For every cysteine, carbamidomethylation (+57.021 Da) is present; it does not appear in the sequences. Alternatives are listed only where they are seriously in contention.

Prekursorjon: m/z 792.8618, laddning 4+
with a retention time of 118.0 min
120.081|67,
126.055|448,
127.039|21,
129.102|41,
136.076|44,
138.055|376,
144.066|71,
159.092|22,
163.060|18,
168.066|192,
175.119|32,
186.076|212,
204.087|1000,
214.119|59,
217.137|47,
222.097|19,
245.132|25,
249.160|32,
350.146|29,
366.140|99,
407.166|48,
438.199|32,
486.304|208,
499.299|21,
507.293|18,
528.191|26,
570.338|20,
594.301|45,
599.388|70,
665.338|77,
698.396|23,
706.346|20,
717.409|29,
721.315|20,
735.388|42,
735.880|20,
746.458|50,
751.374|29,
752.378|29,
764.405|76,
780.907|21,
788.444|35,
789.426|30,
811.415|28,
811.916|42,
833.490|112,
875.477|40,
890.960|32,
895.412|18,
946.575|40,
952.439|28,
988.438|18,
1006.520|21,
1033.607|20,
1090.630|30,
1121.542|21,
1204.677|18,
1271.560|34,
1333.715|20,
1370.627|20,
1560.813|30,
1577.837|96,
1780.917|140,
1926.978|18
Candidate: MIENGSLSFLPTLR, glycosylated (about 1591 Da of glycan, composition uncertain), 0.90
Neutral mass: 3167.418 Da
Interpreted peaks:
immonium F	120.081
oxonium HexNAc fragment	138.055
oxonium HexNAc fragment	144.066
oxonium HexNAc-2H2O	168.066
y1+	175.119
oxonium HexNAc-H2O	186.076
oxonium HexNAc	204.087
a2+	217.137
b2+	245.132
oxonium HexHexNAc	366.140
y4+	486.304
oxonium Hex2HexNAc	528.191
y5+	599.388
y6+	746.458
Y0++	789.426
y7+	833.490
Y1++	890.960
y8+	946.575
y9+	1033.607
y10+	1090.630
y11+	1204.677
y12+	1333.715
Y0+	1577.837
Y1+	1780.917
Y1+Fuc+	1926.978

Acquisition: Sample from Homo sapiens. Recorded for this sample: material: intervertebral disc; extract: 4M guanidine hydrochloride extract, tryptic peptides; fraction: high pH reversed-phase fraction 2. For digestion, trypsin was used. Precursors were fragmented using HCD; instrument: Orbitrap Fusion Lumos.